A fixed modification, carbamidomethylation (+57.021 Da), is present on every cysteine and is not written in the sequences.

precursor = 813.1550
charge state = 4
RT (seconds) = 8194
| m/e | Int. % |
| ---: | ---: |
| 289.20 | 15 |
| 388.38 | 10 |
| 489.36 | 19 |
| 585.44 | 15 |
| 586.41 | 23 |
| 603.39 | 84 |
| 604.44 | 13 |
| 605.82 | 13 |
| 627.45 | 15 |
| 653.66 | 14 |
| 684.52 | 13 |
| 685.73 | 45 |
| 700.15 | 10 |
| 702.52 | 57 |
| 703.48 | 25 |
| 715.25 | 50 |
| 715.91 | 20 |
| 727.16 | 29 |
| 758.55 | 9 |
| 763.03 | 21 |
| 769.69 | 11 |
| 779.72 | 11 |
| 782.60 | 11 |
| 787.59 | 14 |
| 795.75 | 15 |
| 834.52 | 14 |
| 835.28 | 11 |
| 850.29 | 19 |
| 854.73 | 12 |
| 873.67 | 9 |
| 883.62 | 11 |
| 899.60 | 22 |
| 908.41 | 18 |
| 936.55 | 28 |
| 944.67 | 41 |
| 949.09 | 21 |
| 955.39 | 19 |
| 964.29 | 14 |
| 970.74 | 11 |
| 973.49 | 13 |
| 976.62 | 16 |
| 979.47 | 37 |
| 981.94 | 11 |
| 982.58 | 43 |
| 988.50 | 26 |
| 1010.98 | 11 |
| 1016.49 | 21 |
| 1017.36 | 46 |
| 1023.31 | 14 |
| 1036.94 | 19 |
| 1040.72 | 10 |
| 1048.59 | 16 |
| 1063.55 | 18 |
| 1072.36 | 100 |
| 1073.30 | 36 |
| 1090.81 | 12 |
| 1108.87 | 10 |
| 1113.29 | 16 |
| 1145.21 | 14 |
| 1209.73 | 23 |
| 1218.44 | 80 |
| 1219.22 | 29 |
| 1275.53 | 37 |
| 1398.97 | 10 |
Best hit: IALEFVGHPQCTVNTFEQAYEIVNTVNR (secure)
Monoisotopic mass: 3248.5924 Da
Mass error: -0.5 ppm
Bonds covered: 13 of 27
Species: Bacillus subtilis
Peaks accounted for: 1072.36: b(19)++, 603.39: y(5), 1218.44: b(21)++, 702.52: y(6), 944.67: y(8), 727.16: b(13)++, 703.48: y(6) 13C, 586.41: y(5)-NH3, 949.09: y(16)++, 489.36: y(4), 1036.94: b(18)++, 908.41: b(16)++, 289.20: y(2), 585.44: y(5)-H2O, 834.52: b(15)++, 684.52: y(6)-H2O, 604.44: y(5) 13C, 388.38: y(3)

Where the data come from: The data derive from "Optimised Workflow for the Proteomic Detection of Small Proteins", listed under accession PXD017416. This one is from Bacillus subtilis subsp. subtilis str. 168. Sample conditions: strain: 168 trp+; material: cells; extract: trypsin digest; method: LTQ Orbitrap Elite, CID. Cleavage enzyme: trypsin. The peptide ions were fragmented by CID. Expect fragment mass errors of up to 0.5 m/z.